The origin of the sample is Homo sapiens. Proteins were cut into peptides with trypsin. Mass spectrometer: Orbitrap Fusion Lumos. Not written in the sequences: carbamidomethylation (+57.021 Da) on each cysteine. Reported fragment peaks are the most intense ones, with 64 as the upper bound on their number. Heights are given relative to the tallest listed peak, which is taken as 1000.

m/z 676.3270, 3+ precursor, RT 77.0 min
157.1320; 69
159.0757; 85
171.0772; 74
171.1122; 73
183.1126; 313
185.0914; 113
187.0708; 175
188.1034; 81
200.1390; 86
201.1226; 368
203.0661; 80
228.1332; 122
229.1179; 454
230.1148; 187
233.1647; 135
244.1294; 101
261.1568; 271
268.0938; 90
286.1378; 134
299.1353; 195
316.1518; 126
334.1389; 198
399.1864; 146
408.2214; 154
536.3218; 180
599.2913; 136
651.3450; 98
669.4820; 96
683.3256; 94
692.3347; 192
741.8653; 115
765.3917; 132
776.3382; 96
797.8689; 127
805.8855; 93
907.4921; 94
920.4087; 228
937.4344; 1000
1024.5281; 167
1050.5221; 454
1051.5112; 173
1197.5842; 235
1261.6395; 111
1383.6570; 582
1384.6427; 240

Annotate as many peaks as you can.
ion	m/z
y2	261.16
y3	408.22
y4	536.32
y5	651.35
y6	765.39
y8	937.43
y9	1050.52
y10	1197.58
y10^2	599.29
y12	1383.66
y12^2	692.33
y13^2	741.87
y14^2	805.89
b2	229.12
b3	316.15
y2-NH3	244.13
y8-NH3	920.41
b4-H2O	399.19
b7-H2O	683.33
a2	201.12
GE-CO internal	159.08
LG internal	171.11
GE internal	187.07
QV-CO internal	200.14
DS internal	203.07
QV internal	228.13
TQ internal	230.11
VGE internal	286.14
GEF internal	334.14

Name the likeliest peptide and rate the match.
1) LDSTQVGEFLGDNDKFNK (99%)

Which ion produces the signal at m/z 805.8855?
The peak at m/z 805.8855 belongs to y14^2, i.e. the last 14 residues (QVGEFLGDNDKFNK), charge 2+.

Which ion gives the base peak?
The peak at m/z 937.4344 is the ion y8, which here means the last 8 residues (GDNDKFNK), charge 1+.

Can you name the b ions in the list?
b2 and b3.